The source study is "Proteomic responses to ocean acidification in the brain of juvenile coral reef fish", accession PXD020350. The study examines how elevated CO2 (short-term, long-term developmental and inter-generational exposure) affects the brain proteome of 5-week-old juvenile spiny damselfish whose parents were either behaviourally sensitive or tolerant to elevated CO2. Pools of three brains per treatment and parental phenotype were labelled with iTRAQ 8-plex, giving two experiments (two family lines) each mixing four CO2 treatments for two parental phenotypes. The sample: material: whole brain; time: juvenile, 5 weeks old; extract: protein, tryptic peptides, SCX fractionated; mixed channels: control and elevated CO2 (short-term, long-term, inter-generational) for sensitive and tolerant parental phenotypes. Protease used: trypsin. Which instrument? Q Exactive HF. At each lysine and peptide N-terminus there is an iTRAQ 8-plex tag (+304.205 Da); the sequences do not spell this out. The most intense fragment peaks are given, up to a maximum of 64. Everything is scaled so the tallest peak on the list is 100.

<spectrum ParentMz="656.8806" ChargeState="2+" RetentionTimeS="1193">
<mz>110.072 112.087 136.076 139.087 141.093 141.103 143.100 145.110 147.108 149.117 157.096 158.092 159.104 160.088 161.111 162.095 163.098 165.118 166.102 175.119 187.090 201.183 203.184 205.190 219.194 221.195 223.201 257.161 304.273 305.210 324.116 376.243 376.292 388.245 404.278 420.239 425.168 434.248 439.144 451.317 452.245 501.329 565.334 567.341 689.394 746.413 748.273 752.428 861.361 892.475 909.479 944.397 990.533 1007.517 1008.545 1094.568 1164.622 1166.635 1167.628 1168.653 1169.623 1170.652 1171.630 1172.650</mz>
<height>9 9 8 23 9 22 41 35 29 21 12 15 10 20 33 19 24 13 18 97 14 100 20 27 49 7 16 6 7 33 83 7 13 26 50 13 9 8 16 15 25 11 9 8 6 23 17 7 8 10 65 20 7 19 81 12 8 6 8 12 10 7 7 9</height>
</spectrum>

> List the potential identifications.
VYGAGLSSVR (confidence 0.99)

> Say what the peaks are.
175.119: y1, 909.479: y9, 404.278: b1, 746.413: y8, 158.092: y1-NH3, 376.292: a1, 112.087: imm(R-NH3), 136.076: imm(Y), 567.341: b2, 752.428: b5, 257.161: y2-NH3, 689.394: y7